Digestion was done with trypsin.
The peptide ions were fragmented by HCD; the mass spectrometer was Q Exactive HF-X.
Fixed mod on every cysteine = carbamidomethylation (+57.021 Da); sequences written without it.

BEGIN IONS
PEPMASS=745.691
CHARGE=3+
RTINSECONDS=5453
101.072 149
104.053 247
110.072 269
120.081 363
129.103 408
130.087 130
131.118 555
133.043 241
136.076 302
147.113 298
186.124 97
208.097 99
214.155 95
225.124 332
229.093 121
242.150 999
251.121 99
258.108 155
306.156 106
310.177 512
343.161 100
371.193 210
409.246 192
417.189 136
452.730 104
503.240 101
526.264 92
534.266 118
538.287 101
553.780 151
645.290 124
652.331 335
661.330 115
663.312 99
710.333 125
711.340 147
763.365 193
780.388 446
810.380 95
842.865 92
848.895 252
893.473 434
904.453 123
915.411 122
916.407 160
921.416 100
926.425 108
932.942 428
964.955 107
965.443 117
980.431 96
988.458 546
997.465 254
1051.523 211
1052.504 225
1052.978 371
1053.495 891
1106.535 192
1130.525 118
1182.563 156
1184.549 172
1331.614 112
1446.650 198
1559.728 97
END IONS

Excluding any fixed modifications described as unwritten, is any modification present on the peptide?
None.

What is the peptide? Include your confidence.
IQEPAHLDFMCLQNEVYK
Certainty: firm
Also possible: n/a

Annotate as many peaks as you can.
imm. Q 101.072 | imm. M 104.053 | imm. H 110.072 | imm. F 120.081 | y1-18 129.103 | y1-17 130.087 | imm. C(cam) 133.043 | imm. Y 136.076 | y1 147.113 | a2 214.155 | b2-17 225.124 | b2 242.150 | int QE 258.108 | int PAH 306.156 | y2 310.177 | int NEV 343.161 | b3 371.193 | y3 409.246 | b8(2+) 452.730 | b9(2+) 526.264 | int PAHLD 534.266 | y4 538.287 | y5 652.331 | y6-17 763.365 | y6 780.388 | y13(2+) 848.895 | y7 893.473 | b8 904.453 | y15(2+) 932.942 | y16-18(2+) 988.458 | y16(2+) 997.465 | b9 1051.523 | y17-17(2+) 1052.978 | y8 1053.495 | b10 1182.563 | y9 1184.549 | y10 1331.614 | y11 1446.650 | y12 1559.728

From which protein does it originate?
Gasdermin-C2 (Gsdmc2, Q2KHK6), residues 265 to 282.

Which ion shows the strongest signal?
m/z 242.150 is b2: the first 2 residues (IQ), charge 1+.

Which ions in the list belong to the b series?
b2, b3, b8, b9 and b10.

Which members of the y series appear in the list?
y1, y2, y3, y4, y5, y6, y7, y8, y9, y10, y11, y12, y13, y15 and y16.